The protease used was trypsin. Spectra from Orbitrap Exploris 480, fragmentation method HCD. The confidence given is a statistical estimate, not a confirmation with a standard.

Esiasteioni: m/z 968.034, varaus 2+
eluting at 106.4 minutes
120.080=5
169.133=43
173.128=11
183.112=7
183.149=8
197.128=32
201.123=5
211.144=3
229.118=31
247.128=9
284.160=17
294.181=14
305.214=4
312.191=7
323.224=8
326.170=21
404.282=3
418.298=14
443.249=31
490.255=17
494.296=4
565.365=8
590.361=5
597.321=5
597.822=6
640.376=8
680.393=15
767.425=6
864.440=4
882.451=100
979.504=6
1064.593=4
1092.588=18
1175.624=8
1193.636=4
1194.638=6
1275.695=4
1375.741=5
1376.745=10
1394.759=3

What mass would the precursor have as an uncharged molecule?
The expression (m/z − 1.00728) × 2 evaluates to 1934.053 Da.

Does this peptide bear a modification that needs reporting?
Yes, the peptide bears a TMTpro tag on the N-terminus.

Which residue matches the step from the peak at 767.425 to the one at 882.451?
Taking the difference yields 115.026, in agreement with aspartate (D), residue mass 115.027.

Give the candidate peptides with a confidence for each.
1) [TMTpro]-LFDSDPITVTVPVEV | 99%

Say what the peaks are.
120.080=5 [F immonium]
169.133=43 [int VP-28]
173.128=11 [int TV-28]
183.112=7 [int TV-18]
183.149=8 [int PI-28]
197.128=32 [int VP]
201.123=5 [int TV]
211.144=3 [int PI]
229.118=31 [y2-18]
247.128=9 [y2]
284.160=17 [unknown]
294.181=14 [int PIT-18]
305.214=4 [tag ion]
312.191=7 [int PIT]
323.224=8 [unknown]
326.170=21 [int DPI]
404.282=3 [unknown]
418.298=14 [b1]
443.249=31 [y4]
490.255=17 [unknown]
494.296=4 [unknown]
565.365=8 [b2]
590.361=5 [unknown]
597.321=5 [unknown]
597.822=6 [unknown]
640.376=8 [unknown]
680.393=15 [b3]
767.425=6 [b4]
864.440=4 [b5-18]
882.451=100 [b5]
979.504=6 [b6]
1064.593=4 [a7]
1092.588=18 [b7]
1175.624=8 [b8-18]
1193.636=4 [b8]
1194.638=6 [b8 M+1]
1275.695=4 [unknown]
1375.741=5 [b10-18]
1376.745=10 [unknown]
1394.759=3 [unknown]

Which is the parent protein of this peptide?
Clusterin (CLU, P10909), residues 409 to 423.

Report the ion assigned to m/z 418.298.
Peak m/z 418.298 -> b1: the first residue (L), charge 1+.